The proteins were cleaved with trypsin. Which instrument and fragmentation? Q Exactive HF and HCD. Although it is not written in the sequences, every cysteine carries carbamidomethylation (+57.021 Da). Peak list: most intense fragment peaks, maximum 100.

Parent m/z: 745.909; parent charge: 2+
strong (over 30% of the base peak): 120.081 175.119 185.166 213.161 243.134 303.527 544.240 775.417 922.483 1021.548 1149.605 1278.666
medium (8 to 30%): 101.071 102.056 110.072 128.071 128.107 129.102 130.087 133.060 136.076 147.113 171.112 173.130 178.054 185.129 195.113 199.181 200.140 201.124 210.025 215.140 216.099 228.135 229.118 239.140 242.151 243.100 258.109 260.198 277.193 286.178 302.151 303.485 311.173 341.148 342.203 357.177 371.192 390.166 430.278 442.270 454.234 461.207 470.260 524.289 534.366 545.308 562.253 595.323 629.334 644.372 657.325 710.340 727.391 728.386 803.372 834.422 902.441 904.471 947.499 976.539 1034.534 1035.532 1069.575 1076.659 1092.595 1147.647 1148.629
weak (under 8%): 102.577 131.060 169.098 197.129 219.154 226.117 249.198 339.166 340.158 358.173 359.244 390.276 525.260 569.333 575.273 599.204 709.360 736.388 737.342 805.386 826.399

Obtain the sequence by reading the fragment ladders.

The precursor has m/z 745.909 and charge 2+, which gives a neutral mass of 1489.803 Da.

Beginning at water plus a proton (19.018), read the y ions from the C-terminus:
y1 175.119: +156.101 = R
y3 359.244: +184.125 = a gap that may be A + L/I (this step gives no order)
y4 430.278: +71.034 = A
y5 545.308: +115.030 = D
y6 644.372: +99.064 = V
y7 775.417: +131.045 = M
y8 922.483: +147.066 = F
y9 1021.548: +99.065 = V
y10 1092.595: +71.047 = A
y11 1149.605: +57.010 = G
y12 1278.666: +129.061 = E
Taking the last y ion from MH+ leaves 212.14 = a gap that may be L/I + V (this step gives no order)

b series, N-terminal end first, starting from the mass of a proton (1.007):
b2 213.161: +212.154 = a gap that may be L/I + V (this step gives no order)
b3 342.203: +129.042 = E
b? 470.260: +128.057 = a gap that may be Q, or A + G (this step gives no order)
b? 569.333: +99.073 = V

What the steps support is <gap 212.154>EGAVFMVDA<gap 184.125>R; they leave the rest open.

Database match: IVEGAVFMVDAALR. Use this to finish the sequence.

- IV: calculated 212.152, observed 212.154
- AL: calculated 184.121, observed 184.125
The whole peptide comes to 1489.796 Da, against 1489.803 measured.

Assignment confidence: near certain
Assigned peaks:
102.056	imm(E)
120.081	imm(F)
175.119	y1
185.166	a2
213.161	b2
228.135	internal GAV
258.109	internal EGA
342.203	b3
357.177	internal VEGA
359.244	y3
371.192	internal DAAL
430.278	y4
442.270	a5
470.260	b5
545.308	y5
569.333	b6
644.372	y6
775.417	y7
904.471	y8-H2O
922.483	y8
1021.548	y9
1092.595	y10
1149.605	y11
1278.666	y12